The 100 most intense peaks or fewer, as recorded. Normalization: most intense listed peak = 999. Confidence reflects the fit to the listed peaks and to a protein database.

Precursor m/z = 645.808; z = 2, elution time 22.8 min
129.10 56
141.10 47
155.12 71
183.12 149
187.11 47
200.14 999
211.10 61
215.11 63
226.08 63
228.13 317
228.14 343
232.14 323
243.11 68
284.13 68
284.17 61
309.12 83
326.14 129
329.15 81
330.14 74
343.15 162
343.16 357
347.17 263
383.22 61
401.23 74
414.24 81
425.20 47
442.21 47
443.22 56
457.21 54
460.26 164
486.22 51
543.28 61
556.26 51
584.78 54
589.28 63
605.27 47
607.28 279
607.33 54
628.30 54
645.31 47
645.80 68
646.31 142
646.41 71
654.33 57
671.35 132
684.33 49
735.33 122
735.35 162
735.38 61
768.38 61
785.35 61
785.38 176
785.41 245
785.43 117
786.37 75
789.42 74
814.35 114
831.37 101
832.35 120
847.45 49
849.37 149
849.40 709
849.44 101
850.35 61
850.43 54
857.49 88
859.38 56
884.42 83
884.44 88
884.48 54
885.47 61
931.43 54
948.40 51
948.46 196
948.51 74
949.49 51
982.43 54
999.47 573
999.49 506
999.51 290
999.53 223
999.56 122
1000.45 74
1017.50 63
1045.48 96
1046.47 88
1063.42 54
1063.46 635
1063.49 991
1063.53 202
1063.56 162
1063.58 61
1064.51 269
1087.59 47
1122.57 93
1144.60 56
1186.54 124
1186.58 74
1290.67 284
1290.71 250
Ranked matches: {"NIDVNQM(ox)IDGR": "firm, 99%"}
Modified residues: oxidation on M7 | Molecular formula: C51H87N17O20S | Share of listed intensity explained: 42% | Stretches of unproven order: N1-I2, G10-R11
Matched peaks: 232.14 y2, 347.17 y3, 460.26 y4, 607.28 y5, 735.35 y6, 849.40 y7, 425.20 y7++, 948.46 y8, 1063.49 y9, 343.16 b3, 684.33 b6, 831.37 b7, 330.14 y3-NH3, 443.22 y4-NH3, 589.28 y5-H2O, 671.35 y6-CH4SO, 832.35 y7-NH3, 931.43 y8-NH3, 999.49 y9-CH4SO, 1045.48 y9-H2O, 1046.47 y9-NH3, 211.10 b2-NH3, 326.14 b3-NH3, 814.35 b7-NH3, 200.14 a2, 457.21 DVNQ internal

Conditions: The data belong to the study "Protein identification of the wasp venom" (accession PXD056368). Sample details: organism: Vespa mandarinia; material: venom sac (female wasp); extract: acetone-precipitated protein, SDS-PAGE in-gel tryptic digest. Cleavage enzyme: trypsin. The instrument in this experiment was TripleTOF 5600+.